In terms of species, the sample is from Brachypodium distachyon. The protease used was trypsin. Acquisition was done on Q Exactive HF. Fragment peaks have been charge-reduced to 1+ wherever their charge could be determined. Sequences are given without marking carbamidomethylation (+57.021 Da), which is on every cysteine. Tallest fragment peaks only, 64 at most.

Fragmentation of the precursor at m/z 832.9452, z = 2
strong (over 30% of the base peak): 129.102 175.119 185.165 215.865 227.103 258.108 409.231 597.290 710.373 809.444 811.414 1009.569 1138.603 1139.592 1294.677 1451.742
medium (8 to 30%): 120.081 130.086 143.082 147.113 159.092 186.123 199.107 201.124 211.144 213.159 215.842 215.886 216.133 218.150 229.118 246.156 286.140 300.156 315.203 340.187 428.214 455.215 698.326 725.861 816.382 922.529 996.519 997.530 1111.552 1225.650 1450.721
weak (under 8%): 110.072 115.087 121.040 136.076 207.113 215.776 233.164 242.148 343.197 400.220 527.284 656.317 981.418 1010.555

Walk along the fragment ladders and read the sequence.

The neutral mass of the precursor (m/z 832.9452, 2+) is 1663.876 Da.

y ions read from the C-terminal end; the starting point is water plus a proton (19.018):
y1 175.119: +156.101 = R
y3 409.231: +234.112 = possibly A + Y, or F + S, or H + P
y5 597.290: +188.059 = possibly G + M
y6 710.373: +113.083 = L/I
y7 809.444: +99.071 = V
y8 922.529: +113.085 = L/I
y9 1009.569: +87.040 = S
y10 1138.603: +129.034 = E
y12 1294.677: +156.074 = possibly G + V
Remainder from the last y ion to MH+: 370.21 = residues not identified by this step

The b series goes from the N-terminus, and its starting value is a proton (1.007):
b2 143.082: +142.075 = a mass that would fit A + A
b3 258.108: +115.026 = D
b5 428.214: +170.106 = possibly A + V, or G + L/I
b6 527.284: +99.070 = V
b7 656.317: +129.033 = E

The complement of y 1294.677 lies 113.11 from b 258.108: L/I
The complement of y 1294.677 lies 57.00 from b 428.214: G

Result: [gap 142.075]DLGVESLVL[gap 188.059][gap 234.112]R, incomplete where a mass is shown. Each L may be isoleucine.

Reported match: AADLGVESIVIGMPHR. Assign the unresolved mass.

142.075 = AA (calculated 142.074)
188.059 = GM (calculated 188.062)
234.112 = PH (calculated 234.112)
Peptide mass: 1663.872 Da (calculated).

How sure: 0.99
Fragment matches:
ion	m/z
b3	258.108
y5	597.290
y10	1138.603
y3	409.231
y7	809.444
y12	1294.677
y6	710.373
y1	175.119
y9	1009.569
int. IV-CO	185.165
b5	428.214
y8	922.529
int. DLG	286.140
int. DL	229.118
int. SI	201.124
int. IV	213.159
b2	143.082
int. ADL	300.156
b6	527.284
a5	400.220
a2	115.087
b7	656.317
Imm-H	110.072